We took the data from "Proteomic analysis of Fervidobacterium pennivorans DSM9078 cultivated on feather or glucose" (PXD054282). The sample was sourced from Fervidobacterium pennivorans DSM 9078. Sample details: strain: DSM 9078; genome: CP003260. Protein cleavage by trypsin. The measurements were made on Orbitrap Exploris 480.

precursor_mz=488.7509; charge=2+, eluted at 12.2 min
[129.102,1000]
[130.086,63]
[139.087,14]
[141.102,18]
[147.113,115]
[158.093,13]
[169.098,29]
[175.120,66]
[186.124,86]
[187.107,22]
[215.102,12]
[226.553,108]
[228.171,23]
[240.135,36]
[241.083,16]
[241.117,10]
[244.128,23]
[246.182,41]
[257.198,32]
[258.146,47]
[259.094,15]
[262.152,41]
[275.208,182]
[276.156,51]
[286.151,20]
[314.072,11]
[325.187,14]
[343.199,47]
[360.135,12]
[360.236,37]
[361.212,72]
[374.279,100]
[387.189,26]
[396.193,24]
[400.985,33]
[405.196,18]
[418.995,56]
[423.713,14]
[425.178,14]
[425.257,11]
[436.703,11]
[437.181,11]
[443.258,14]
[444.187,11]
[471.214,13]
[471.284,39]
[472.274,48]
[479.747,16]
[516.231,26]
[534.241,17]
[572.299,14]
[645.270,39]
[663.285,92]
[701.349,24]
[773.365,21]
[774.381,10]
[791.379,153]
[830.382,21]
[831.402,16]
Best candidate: GKKEEEEK - 0.99
PTMs: none
Monoisotopic mass: 975.4873 Da
Mass error: -0.0 ppm
Intensity explained: 60%
Neutral mass: 975.487 Da
Matched peaks:
mz,ion
129.102,y1-H2O
791.379,y6
147.113,y1
663.285,y5
186.124,b2
130.086,y1-NH3
276.156,y2
258.146,y2-H2O
645.270,y5-H2O
169.098,b2-NH3
516.231,y4-H2O
387.189,y3-H2O
396.193,y6^2
701.349,b6
830.382,b7
773.365,y6-H2O
405.196,y3
534.241,y4
479.747,precursor-H2O^2
572.299,b5
443.258,b4